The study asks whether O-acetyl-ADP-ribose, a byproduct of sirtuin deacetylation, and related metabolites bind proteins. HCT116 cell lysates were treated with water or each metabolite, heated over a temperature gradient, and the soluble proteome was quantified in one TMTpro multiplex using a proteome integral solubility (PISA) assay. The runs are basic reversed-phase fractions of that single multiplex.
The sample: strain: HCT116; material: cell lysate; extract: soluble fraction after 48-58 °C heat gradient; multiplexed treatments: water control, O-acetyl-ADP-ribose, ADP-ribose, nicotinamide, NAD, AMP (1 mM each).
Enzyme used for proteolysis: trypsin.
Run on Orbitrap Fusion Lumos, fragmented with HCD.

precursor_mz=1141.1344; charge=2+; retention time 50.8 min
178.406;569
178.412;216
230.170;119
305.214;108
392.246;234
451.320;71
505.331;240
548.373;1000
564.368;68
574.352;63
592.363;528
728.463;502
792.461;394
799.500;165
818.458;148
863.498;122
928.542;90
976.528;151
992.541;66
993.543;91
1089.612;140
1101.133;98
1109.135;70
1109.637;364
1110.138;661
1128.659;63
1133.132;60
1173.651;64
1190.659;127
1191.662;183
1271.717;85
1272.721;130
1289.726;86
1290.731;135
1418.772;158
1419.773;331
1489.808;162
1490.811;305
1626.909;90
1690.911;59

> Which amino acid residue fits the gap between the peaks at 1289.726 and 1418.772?
Difference 129.046, in line with glutamate (E) (residue mass 129.043).

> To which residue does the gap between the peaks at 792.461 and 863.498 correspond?
Spacing 71.037 -> alanine (A), residue mass 71.037.

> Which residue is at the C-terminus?
Lysine, symbol K.

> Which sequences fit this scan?
(+304.21)-SLSPEGTLTVEAPM(+15.99)PK(+304.21)
Est. probability: 0.95
Close rivals: -

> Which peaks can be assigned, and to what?
305.21 (whole tag), 392.25 (b1), 451.32 (y1), 505.33 (b2), 548.37 (y2), 564.37 (a3), 574.35 (b3-H2O), 592.36 (b3), 728.46 (y4-CH4SO), 792.46 (y4), 799.50 (y5-CH4SO), 818.46 (b5), 863.50 (y5), 928.54 (y6-CH4SO), 976.53 (b7), 992.54 (y6), 1089.61 (b8), 1109.14 (prec-CH4SO 2+), 1128.66 (y8-CH4SO), 1190.66 (b9), 1191.66 (b9 M+1), 1271.72 (b10-H2O), 1272.72 (b10-H2O M+1), 1289.73 (b10), 1290.73 (b10 M+1), 1418.77 (b11), 1489.81 (b12)

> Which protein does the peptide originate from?
Heat shock protein beta-1 (HSPB1, P04792), residues 156 to 171.